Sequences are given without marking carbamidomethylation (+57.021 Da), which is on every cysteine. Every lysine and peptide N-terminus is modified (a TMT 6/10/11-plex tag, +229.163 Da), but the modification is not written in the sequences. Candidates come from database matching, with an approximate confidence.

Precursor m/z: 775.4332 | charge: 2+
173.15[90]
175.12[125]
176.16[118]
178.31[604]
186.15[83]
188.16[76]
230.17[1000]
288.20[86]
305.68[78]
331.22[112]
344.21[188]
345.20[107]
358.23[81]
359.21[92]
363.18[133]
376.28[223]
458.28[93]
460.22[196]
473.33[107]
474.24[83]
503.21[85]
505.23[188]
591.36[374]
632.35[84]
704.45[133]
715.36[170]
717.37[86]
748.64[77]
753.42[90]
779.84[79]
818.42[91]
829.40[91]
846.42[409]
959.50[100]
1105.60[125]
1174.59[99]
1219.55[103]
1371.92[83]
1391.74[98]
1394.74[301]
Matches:
- NTNTGEISQK: 0.99
Formula: C59[13C]8H114N16[15N]2O23; Calculated monoisotopic mass: 1548.8513 Da; Mass error: +0.3 ppm; Intensity explained: 43%; Cleavages seen: 6 of 9; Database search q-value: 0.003; Taxon: Mus musculus; Termini: one end was not made by the enzyme; Residues whose order the peaks leave open: N3-G5, S8-Q9
Peak identities: tag ion (230.17), b6 (846.42), y3 (591.36), y1 (376.28), b1 (344.21), y4 (704.45), y8 (1105.60), b7 (959.50), b9 (1174.59), a6 (818.42), b5 (717.37)

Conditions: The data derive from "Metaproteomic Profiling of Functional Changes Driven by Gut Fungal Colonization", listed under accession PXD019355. This one is from Mus musculus. Experimental condition: material: jejunal tissue. The peptides come from proteins digested with trypsin. Data were collected with HCD fragmentation on Orbitrap Fusion Lumos.